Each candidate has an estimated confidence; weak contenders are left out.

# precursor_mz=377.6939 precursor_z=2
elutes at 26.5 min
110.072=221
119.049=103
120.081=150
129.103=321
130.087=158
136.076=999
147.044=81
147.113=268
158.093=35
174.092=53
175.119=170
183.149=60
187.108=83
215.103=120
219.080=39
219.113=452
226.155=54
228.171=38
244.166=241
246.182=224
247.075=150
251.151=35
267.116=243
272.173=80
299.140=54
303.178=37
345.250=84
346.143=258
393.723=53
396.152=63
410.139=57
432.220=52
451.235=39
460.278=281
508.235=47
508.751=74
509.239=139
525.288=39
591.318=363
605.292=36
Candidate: YMDVVK [0.99]
Mods: none; Formula: C34H55N7O10S; Calculated monoisotopic mass: 753.3731 Da; Protein match: ATP-dependent RNA helicase DDX24 (DDX24, Q9GZR7); Residues: 721-726; Taxon: Homo sapiens
Fragment ions:
110.072=221 ?
119.049=103 ?
120.081=150 ?
129.103=321 y1-H2O
130.087=158 y1-NH3
136.076=999 immonium Y
147.044=81 ?
147.113=268 y1
158.093=35 ?
174.092=53 ?
175.119=170 ?
183.149=60 ?
187.108=83 int(DV-CO)
215.103=120 int(DV)
219.080=39 int(MD-CO)
219.113=452 ?
226.155=54 ?
228.171=38 y2-H2O
244.166=241 ?
246.182=224 y2
247.075=150 int(MD)
251.151=35 ?
267.116=243 a2
272.173=80 ?
299.140=54 ?
303.178=37 ?
345.250=84 y3
346.143=258 int(MDV)
393.723=53 ?
396.152=63 ?
410.139=57 b3
432.220=52 ?
451.235=39 ?
460.278=281 y4
508.235=47 ?
508.751=74 ?
509.239=139 ?
525.288=39 ?
591.318=363 y5
605.292=36 ?

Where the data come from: Sample source (organism): Homo sapiens. Cleavage enzyme: trypsin. The fragments were produced by HCD.